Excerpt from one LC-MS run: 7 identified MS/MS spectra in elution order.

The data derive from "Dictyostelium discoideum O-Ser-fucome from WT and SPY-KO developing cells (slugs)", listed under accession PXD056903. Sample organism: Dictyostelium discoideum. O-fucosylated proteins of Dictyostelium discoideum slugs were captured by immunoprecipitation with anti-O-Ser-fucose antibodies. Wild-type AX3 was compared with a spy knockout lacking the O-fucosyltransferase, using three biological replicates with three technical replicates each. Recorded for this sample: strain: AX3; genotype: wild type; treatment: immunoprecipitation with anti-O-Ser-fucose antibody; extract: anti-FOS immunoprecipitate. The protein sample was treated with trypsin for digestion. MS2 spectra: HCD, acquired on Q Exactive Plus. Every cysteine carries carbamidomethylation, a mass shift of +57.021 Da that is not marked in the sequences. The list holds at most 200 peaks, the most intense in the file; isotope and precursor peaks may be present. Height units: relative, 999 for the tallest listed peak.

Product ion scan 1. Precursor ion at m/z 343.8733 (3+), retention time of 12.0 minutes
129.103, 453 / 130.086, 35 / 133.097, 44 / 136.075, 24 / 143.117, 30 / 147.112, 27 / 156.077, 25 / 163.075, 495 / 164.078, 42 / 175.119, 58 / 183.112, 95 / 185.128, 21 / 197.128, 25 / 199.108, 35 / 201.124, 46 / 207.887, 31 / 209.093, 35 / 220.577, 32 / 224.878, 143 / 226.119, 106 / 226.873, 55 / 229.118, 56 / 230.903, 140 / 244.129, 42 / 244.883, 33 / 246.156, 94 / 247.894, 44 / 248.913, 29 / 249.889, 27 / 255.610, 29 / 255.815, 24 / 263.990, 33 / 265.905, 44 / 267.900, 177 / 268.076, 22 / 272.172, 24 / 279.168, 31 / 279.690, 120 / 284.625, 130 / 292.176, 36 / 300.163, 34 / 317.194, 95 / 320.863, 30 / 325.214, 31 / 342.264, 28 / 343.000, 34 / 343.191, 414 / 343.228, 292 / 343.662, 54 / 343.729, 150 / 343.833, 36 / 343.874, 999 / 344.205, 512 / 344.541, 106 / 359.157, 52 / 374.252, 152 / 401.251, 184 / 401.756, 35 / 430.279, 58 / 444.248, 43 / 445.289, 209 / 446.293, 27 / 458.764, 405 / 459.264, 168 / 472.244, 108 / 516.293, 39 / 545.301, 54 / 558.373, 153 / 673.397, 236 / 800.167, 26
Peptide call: LDKDLAARK 99%
Matched intensity: 53%; Backbone bonds with an ion: 7 of 8; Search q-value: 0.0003; Neutral mass: 1028.598 Da; Order not shown by the fragments: A7-R8
Assigned peaks: 147.112 [y1], 374.252 [y3], 445.289 [y4], 558.373 [y5], 279.690 [y5(2+)], 673.397 [y6], 401.251 [y7(2+)], 458.764 [y8(2+)], 229.118 [b2], 472.244 [b4], 129.103 [y1-18], 130.086 [y1-17], 201.124 [a2], 444.248 [a4], 343.874 [precursor(3+)], 359.157 [internal-DKD], 344.205 [precursor(3+)+i], 344.541 [precursor(3+)+2i], 401.756 [y7(2+)+i], 446.293 [y4+i], 459.264 [y8(2+)+i]

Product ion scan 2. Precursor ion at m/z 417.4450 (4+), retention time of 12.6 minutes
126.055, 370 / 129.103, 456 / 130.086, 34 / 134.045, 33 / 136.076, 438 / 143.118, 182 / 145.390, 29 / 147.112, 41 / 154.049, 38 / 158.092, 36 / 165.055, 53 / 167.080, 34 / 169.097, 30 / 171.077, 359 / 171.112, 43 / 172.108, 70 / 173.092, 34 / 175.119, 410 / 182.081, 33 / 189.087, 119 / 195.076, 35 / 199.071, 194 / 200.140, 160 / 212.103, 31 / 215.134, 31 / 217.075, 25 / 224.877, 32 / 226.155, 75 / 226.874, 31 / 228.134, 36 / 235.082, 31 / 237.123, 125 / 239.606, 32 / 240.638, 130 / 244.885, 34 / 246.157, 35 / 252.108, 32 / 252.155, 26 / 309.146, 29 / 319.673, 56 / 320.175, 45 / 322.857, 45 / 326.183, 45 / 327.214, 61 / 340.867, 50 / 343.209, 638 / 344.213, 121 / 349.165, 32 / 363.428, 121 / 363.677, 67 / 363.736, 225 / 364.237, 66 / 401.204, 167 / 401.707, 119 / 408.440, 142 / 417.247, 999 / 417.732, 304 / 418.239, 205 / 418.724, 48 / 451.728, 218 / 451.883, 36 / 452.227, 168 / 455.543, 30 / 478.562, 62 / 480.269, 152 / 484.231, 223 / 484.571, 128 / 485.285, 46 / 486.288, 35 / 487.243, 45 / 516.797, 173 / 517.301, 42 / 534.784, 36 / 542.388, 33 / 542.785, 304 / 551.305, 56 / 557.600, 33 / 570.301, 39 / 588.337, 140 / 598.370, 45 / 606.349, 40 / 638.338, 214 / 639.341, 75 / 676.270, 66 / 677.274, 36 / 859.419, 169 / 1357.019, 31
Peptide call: ESPNHEATYSAHPAR 99%
Matched intensity: 42%; Backbone bonds with an ion: 11 of 14; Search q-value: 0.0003; Neutral mass: 1665.751 Da; Order not shown by the fragments: E1-S2, N4-E6
Assigned peaks: 175.119 [y1], 246.157 [y2], 343.209 [y3], 172.108 [y3(2+)], 480.269 [y4], 240.638 [y4(2+)], 551.305 [y5], 638.338 [y6], 319.673 [y6(2+)], 401.204 [y7(2+)], 451.728 [y8(2+)], 487.243 [y9(2+)], 451.883 [y12(3+)], 484.231 [y13(3+)], 363.428 [y13(4+)], 158.092 [y1-17], 326.183 [y3-17], 199.071 [b2-18], 676.270 [b6-18], 189.087 [a2], 169.097 [internal-PA], 173.092 [internal-AT], 212.103 [internal-PN], 252.108 [internal-NH], 349.165 [internal-PNH], 136.076 [immonium Y], 320.175 [y6(2+)+i], 344.213 [y3+i], 363.677 [y13(4+)+i], 401.707 [y7(2+)+i], 452.227 [y8(2+)+i], 639.341 [y6+i], 677.274 [b6-18+i]

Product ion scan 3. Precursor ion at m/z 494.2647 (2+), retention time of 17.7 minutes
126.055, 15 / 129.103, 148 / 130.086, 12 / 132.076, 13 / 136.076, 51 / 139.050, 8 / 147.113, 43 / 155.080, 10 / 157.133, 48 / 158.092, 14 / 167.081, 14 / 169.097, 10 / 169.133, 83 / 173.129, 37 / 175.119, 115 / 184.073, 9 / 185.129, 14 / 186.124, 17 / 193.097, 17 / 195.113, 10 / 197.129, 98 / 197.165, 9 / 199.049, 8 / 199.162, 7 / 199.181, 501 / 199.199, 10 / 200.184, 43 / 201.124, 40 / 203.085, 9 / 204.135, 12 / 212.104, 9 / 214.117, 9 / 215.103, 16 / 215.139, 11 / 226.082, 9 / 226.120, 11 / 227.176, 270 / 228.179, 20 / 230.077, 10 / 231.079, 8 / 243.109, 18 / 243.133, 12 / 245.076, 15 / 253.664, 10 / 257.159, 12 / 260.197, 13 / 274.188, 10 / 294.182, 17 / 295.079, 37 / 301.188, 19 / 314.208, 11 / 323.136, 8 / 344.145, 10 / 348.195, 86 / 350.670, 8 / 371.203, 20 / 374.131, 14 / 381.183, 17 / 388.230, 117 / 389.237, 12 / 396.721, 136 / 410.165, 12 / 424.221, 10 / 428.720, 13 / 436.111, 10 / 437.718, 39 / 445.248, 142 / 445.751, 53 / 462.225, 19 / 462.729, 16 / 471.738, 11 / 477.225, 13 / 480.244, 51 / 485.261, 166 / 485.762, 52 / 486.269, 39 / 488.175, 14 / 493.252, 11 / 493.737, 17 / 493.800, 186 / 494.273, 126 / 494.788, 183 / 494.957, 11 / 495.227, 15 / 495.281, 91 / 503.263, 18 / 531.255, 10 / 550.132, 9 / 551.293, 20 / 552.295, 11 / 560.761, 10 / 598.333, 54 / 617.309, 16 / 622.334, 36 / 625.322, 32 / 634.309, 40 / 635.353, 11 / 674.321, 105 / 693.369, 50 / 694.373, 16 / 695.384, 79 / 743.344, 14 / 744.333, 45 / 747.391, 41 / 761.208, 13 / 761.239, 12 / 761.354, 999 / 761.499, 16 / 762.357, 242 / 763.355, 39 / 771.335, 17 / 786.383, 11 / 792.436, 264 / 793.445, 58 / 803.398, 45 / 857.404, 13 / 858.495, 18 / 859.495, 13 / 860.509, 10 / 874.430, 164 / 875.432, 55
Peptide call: ILSGNDNVR 99%
Matched intensity: 52%; Backbone bonds with an ion: 7 of 8; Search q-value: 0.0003; Neutral mass: 986.515 Da; Order not shown by the fragments: G4-N5
Assigned peaks: 175.119 [y1], 274.188 [y2], 388.230 [y3], 503.263 [y4], 674.321 [y6], 761.354 [y7], 381.183 [y7(2+)], 874.430 [y8], 437.718 [y8(2+)], 227.176 [b2], 314.208 [b3], 158.092 [y1-17], 257.159 [y2-17], 371.203 [y3-17], 743.344 [y7-18], 744.333 [y7-17], 857.404 [y8-17], 428.720 [y8-18(2+)], 199.181 [a2], 485.261 [precursor-18(2+)], 173.129 [internal-LS-28], 186.124 [internal-NV-28], 201.124 [internal-LS], 214.117 [internal-NV], 230.077 [internal-ND], 374.131 [internal-SGND], 200.184 [a2+i], 228.179 [b2+i], 389.237 [y3+i], 485.762 [precursor-18(2+)+i], 486.269 [precursor-18(2+)+2i], 762.357 [y7+i], 763.355 [y7+2i], 875.432 [y8+i]

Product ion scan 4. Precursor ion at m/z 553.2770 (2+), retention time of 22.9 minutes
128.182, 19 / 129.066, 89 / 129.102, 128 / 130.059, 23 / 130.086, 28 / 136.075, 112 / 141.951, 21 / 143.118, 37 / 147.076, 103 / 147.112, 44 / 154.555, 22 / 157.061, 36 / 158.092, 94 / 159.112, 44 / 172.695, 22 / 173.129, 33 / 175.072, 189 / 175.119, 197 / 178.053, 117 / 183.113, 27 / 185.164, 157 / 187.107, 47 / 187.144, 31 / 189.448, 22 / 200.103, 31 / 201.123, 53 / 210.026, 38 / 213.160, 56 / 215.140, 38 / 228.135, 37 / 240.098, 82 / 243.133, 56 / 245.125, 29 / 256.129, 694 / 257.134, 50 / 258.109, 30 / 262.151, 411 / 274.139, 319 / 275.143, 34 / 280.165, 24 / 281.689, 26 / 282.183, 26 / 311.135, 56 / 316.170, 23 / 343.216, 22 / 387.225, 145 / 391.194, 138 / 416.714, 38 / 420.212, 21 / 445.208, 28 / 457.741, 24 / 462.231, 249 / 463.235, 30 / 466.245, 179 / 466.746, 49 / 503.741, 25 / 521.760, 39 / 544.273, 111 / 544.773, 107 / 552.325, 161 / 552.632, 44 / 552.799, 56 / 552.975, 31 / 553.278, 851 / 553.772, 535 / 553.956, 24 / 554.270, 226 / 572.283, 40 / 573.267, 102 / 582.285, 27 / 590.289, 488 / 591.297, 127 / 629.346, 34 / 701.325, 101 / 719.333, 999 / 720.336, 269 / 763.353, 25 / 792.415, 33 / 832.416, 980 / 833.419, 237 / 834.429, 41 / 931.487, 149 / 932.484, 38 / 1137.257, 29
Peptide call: SSVLEQAESR 99%
Matched intensity: 77%; Backbone bonds with an ion: 8 of 9; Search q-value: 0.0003; Neutral mass: 1104.539 Da; Order not shown by the fragments: none
Assigned peaks: 175.119 [y1], 262.151 [y2], 391.194 [y3], 462.231 [y4], 590.289 [y5], 719.333 [y6], 832.416 [y7], 416.714 [y7(2+)], 931.487 [y8], 466.245 [y8(2+)], 175.072 [b2], 274.139 [b3], 387.225 [b4], 158.092 [y1-17], 245.125 [y2-17], 445.208 [y4-17], 572.283 [y5-18], 573.267 [y5-17], 701.325 [y6-18], 157.061 [b2-18], 256.129 [b3-18], 147.076 [a2], 544.273 [precursor-18(2+)], 553.278 [precursor(2+)], 159.112 [internal-SV-28], 185.164 [internal-VL-28], 187.107 [internal-SV], 200.103 [internal-QA], 213.160 [internal-VL], 215.140 [internal-LE-28], 240.098 [internal-EQ-18], 243.133 [internal-LE], 258.109 [internal-EQ], 257.134 [b3-18+i], 275.143 [b3+i], 463.235 [y4+i], 466.746 [y8(2+)+i], 544.773 [precursor-18(2+)+i], 591.297 [y5+i], 720.336 [y6+i], 833.419 [y7+i], 834.429 [y7+2i], 932.484 [y8+i]

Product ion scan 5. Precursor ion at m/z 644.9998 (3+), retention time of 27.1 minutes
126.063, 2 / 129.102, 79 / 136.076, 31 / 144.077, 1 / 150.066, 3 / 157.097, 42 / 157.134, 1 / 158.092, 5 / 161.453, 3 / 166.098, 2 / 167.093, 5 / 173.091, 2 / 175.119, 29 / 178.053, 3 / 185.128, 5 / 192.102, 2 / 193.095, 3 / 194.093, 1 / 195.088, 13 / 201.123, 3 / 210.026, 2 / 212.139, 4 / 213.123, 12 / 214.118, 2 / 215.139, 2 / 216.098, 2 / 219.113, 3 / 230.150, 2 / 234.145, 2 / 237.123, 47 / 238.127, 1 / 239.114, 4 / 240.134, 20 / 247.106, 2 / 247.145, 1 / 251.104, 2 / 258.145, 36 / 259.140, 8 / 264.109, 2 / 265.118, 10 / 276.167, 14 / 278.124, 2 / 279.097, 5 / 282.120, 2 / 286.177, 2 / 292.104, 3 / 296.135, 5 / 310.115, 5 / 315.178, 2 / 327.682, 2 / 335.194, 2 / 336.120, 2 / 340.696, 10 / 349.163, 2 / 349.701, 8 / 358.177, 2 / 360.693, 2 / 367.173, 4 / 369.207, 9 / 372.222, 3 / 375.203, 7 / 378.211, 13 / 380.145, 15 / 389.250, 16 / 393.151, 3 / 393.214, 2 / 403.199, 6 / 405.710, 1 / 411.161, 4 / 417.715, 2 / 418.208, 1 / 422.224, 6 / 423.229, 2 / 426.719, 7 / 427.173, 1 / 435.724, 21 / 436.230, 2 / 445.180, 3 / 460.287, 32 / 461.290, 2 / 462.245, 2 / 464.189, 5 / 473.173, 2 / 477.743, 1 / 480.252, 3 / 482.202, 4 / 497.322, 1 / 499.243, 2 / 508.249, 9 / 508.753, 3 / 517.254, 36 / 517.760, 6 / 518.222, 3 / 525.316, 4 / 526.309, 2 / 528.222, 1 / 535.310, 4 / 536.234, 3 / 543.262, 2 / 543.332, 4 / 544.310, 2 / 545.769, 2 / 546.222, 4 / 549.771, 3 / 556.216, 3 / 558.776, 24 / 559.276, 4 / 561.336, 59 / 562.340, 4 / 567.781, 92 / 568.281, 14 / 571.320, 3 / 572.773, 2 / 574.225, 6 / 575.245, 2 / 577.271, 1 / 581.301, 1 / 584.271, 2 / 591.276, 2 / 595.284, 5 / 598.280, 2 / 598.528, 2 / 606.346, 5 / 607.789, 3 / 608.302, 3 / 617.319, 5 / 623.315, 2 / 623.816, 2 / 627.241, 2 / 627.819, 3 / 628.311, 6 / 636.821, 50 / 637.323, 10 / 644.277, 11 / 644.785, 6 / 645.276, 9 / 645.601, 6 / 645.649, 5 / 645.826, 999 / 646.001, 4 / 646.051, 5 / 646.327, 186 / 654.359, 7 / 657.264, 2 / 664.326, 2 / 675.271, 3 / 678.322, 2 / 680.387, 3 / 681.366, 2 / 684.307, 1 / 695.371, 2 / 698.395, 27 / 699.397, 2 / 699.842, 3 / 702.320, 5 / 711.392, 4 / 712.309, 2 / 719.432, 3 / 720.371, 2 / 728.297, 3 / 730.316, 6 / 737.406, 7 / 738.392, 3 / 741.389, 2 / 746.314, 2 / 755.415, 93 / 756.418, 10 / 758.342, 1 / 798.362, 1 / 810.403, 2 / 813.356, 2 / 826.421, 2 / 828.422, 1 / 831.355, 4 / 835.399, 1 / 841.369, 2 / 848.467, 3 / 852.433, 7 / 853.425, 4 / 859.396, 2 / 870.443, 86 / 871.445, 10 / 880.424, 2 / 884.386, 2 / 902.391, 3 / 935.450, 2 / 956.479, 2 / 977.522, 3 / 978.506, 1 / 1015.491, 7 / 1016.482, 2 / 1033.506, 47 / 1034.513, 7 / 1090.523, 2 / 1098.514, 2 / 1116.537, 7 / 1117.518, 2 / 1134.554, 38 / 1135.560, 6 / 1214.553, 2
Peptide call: RASPIESSQEEIAISTSK 90%
Matched intensity: 6%; Backbone bonds with an ion: 14 of 17; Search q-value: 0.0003; Neutral mass: 1931.978 Da; Order not shown by the fragments: R1-A2, P4-I5, S17-K18
Assigned peaks: 234.145 [y2], 335.194 [y3], 422.224 [y4], 535.310 [y5], 606.346 [y6], 719.432 [y7], 848.467 [y8], 977.522 [y9], 853.425 [y16(2+)], 315.178 [b3], 158.092 [b3(2+)], 525.316 [b5], 654.359 [b6], 327.682 [b6(2+)], 741.389 [b7], 828.422 [b8], 956.479 [b9], 543.262 [b10(2+)], 1214.553 [b11], 607.789 [b11(2+)], 664.326 [b12(2+)], 699.842 [b13(2+)], 129.102 [y1-18], 480.252 [y9-18(2+)], 880.424 [y17-17(2+)], 810.403 [b8-18], 405.710 [b8-18(2+)], 497.322 [a5], 423.229 [y4+i]

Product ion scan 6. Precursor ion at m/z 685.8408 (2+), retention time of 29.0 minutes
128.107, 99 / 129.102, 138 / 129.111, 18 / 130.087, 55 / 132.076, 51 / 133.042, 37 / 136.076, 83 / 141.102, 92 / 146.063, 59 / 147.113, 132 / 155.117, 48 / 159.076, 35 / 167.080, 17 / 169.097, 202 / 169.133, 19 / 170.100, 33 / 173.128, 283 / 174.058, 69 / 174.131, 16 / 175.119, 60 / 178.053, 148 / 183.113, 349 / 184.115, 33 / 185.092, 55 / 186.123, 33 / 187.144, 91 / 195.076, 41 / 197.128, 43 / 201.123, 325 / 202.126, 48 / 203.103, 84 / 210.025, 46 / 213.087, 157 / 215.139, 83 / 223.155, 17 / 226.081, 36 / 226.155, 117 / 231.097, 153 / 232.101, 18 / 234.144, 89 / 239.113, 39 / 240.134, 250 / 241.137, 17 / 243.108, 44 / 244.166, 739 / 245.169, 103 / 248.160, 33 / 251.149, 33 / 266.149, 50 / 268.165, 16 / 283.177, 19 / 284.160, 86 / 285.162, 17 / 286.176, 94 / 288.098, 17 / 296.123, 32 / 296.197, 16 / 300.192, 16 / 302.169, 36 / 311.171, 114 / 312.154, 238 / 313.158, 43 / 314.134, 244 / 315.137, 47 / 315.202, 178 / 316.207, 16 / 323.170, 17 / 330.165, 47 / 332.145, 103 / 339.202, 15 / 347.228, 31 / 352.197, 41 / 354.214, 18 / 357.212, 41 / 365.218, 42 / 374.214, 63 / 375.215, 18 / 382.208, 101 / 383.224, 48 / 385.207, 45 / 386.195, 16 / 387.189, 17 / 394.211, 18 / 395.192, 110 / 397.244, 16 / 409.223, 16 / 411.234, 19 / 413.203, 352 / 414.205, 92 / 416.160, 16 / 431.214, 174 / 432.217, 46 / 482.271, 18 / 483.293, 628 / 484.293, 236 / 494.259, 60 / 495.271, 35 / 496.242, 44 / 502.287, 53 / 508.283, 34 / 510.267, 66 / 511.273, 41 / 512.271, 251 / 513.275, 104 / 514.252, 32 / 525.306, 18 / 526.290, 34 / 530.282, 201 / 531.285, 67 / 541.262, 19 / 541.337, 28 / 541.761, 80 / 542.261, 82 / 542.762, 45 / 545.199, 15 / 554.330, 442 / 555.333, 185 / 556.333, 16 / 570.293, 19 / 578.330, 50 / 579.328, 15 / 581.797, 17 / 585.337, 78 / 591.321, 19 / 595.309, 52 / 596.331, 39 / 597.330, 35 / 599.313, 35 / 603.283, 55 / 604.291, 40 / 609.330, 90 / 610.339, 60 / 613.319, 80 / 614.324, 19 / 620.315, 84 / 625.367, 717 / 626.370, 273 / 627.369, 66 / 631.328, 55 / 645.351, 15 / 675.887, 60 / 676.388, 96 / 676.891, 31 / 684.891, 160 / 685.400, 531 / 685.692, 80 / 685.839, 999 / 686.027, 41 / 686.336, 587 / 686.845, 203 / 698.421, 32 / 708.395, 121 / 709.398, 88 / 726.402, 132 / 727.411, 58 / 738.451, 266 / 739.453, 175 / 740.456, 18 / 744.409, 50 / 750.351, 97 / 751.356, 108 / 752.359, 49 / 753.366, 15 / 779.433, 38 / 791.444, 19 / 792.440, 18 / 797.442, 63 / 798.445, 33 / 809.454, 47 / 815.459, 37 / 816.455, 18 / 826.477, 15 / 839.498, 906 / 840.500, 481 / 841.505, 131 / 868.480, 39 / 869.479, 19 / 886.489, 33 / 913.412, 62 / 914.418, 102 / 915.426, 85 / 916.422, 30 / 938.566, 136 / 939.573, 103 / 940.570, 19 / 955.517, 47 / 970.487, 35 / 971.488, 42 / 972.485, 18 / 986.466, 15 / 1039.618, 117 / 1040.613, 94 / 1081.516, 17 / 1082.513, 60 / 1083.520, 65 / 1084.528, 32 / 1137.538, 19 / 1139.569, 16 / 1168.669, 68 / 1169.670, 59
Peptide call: [Acetyl]-MNQEQLTHISK 90%
Matched intensity: 13%; Backbone bonds with an ion: 9 of 10; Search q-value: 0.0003; Neutral mass: 1369.667 Da; Order not shown by the fragments: T7-H8
Assigned peaks: 147.113 [y1], 234.144 [y2], 347.228 [y3], 585.337 [y5], 698.421 [y6], 826.477 [y7], 955.517 [y8], 599.313 [y10(2+)], 174.058 [b1], 288.098 [b2], 416.160 [b3], 545.199 [b4], 1137.538 [b9], 129.102 [y1-18], 130.087 [y1-17], 809.454 [y7-17], 146.063 [a1], 685.839 [precursor(2+)], 686.336 [precursor(2+)+i]
Further peaks fit a co-eluting peptide: VTETVTIAAPAAPK (2+), giving 201.123 [b2], 244.166 [y2], 315.202 [y3], 330.165 [b3], 431.214 [b4], 483.293 [y5], 530.282 [b5], 554.330 [y6], 625.367 [y7], 631.328 [b6], 738.451 [y8], 744.409 [b7], 839.498 [y9], 886.489 [b9], 938.566 [y10], 1039.618 [y11]

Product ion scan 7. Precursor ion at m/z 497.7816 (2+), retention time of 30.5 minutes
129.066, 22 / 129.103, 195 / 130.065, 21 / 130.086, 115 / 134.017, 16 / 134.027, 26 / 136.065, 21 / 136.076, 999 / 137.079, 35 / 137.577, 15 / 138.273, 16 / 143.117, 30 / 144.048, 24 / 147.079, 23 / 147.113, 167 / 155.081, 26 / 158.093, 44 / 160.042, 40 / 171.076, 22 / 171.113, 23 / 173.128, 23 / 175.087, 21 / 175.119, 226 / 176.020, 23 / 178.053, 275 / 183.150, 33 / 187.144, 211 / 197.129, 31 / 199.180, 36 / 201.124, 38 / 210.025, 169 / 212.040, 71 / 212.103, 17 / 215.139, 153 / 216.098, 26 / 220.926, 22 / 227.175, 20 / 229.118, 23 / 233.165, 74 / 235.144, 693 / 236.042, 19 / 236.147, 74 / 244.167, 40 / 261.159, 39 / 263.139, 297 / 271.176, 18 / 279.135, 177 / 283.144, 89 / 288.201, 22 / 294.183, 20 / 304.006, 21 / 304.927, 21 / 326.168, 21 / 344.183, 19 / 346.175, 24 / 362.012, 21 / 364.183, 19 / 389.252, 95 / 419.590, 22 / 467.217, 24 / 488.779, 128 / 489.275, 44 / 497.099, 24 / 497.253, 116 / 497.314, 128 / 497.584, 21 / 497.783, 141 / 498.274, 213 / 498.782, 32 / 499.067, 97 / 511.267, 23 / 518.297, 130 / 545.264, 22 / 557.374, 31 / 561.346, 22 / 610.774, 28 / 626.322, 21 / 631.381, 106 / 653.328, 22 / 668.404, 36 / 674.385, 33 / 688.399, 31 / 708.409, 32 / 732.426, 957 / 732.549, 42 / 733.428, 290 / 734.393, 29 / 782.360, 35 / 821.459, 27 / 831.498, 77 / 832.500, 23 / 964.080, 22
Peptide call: YVTLETIR 99%
Matched intensity: 60%; Backbone bonds with an ion: 7 of 7; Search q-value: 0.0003; Neutral mass: 993.549 Da; Order not shown by the fragments: none
Assigned peaks: 175.119 [y1], 288.201 [y2], 389.252 [y3], 518.297 [y4], 631.381 [y5], 732.426 [y6], 831.498 [y7], 263.139 [b2], 364.183 [b3], 158.093 [y1-17], 271.176 [y2-17], 346.175 [b3-18], 235.144 [a2], 488.779 [precursor-18(2+)], 497.783 [precursor(2+)], 173.128 [internal-VT-28], 187.144 [internal-TL-28], 197.129 [internal-TL-18], 201.124 [internal-VT], 215.139 [internal-TL], 344.183 [internal-TLE], 136.076 [immonium Y], 137.079 [immonium Y+i], 236.147 [a2+i], 733.428 [y6+i], 832.500 [y7+i]